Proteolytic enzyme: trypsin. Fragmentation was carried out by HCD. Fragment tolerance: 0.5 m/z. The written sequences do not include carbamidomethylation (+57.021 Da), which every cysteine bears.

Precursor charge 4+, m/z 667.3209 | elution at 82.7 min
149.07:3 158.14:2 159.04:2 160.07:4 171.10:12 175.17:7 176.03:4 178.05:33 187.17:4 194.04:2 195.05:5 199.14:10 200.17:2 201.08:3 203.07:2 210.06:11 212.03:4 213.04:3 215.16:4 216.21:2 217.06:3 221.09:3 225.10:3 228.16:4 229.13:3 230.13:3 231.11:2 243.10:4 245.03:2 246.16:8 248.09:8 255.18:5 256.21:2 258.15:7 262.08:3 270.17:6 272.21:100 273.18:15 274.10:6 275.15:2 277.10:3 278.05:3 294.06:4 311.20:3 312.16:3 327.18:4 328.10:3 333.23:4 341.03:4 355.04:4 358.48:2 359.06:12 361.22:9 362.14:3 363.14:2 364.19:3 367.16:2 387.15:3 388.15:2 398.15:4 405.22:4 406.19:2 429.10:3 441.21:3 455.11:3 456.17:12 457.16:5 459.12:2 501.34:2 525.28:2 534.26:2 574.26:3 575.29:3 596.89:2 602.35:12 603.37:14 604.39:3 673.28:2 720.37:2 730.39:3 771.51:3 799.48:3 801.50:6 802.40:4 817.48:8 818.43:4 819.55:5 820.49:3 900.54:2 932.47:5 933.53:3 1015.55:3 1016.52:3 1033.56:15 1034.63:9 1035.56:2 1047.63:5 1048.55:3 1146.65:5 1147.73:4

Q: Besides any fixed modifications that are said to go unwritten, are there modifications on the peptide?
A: No modifications to list.

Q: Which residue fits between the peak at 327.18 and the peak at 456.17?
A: The gap amounts to 128.99; the matching residue is glutamate (E) at residue mass 129.04.

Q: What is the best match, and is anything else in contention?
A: VVQEFESVELSCIITDSQTNDPR
Reliability: very strong, 99%

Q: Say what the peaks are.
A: y1 175.17 | y2 272.21 | y3 387.15 | y4 501.34 | y5 602.35 | y6 730.39 | y8 932.47 | y9 1033.56 | y10 1146.65 | b2 199.14 | b3 327.18 | b4 456.17 | b5 603.37 | b9 1047.63 | a2 171.10 | y7 or b14²⁺ 817.48 | b4 iso1 457.16 | b5 iso1 604.39 | y8 iso1 933.53 | y9 iso1 1034.63 | b9 iso1 1048.55 | y10 iso1 1147.73

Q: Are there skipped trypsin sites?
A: Zero.

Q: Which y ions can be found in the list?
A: y1, y2, y3, y4, y5, y6, y8, y9 and y10.

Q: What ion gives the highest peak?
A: Ion y2 is the peak at m/z 272.21: the last 2 residues (PR), charge 1+.

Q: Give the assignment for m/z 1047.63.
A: m/z 1047.63 is due to b9, that is, the first 9 residues (VVQEFESVE), charge 1+.